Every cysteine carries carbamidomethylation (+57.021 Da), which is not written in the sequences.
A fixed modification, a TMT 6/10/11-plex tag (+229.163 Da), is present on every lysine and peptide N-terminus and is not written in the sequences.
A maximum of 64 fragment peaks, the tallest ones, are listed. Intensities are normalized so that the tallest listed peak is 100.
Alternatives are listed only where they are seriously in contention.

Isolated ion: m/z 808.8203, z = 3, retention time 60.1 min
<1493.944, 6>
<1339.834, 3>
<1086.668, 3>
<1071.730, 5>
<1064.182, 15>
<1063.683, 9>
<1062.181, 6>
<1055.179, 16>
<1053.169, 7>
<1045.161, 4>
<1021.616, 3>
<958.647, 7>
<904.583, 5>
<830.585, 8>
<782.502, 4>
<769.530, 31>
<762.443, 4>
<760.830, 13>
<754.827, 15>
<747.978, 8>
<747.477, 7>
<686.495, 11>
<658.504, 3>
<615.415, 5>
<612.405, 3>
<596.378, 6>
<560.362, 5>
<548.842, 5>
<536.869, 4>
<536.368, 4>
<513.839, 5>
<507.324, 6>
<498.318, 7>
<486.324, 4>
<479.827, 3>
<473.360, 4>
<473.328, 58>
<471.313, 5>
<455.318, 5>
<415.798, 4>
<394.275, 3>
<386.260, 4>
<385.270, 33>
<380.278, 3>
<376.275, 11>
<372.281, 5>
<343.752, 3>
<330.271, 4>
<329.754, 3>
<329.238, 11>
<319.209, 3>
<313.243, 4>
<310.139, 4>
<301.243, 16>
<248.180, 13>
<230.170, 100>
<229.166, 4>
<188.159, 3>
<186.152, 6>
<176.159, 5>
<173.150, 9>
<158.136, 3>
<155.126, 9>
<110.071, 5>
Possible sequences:
* VKT(ph)PEM(ox)IIQKPK [high]
Molecular formula: C96[13C]16H195N20[15N]4O29PS
Monoisotopic mass: 2423.4398 Da
Backbone bonds with an ion: 7 of 11
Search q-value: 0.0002
Protein match: Neuroblast differentiation-associated protein AHNAK (AHNAK, Q09666)
Position in protein: 488-499
Organism: Homo sapiens
Precursor neutral mass: 2423.439 Da
Residues whose order the peaks leave open: T3-I7
What each peak is: 230.170 = cleaved tag | 301.243 = a1 | 329.238 = b1 | 343.752 = b2^2+ | 376.275 = y1 | 385.270 = b3-H3PO4^2+ | 415.798 = y3^2+ | 455.318 = y2-H2O | 471.313 = y4-NH3^2+ | 473.328 = y2 | 479.827 = y4^2+ | 498.318 = b5-H3PO4^2+ | 536.368 = y5^2+ | 536.869 = y5^2+ isotope | 658.504 = a2 | 686.495 = b2 | 769.530 = b3-H3PO4 | 830.585 = y3 | 958.647 = y4 | 1071.730 = y5 | 1493.944 = y9-CH4SO

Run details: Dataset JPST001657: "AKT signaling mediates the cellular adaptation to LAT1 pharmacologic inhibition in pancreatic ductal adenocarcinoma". Taxonomy: Homo sapiens. Enzyme used for proteolysis: trypsin. The mass spectrometer used for acquisition was Q Exactive.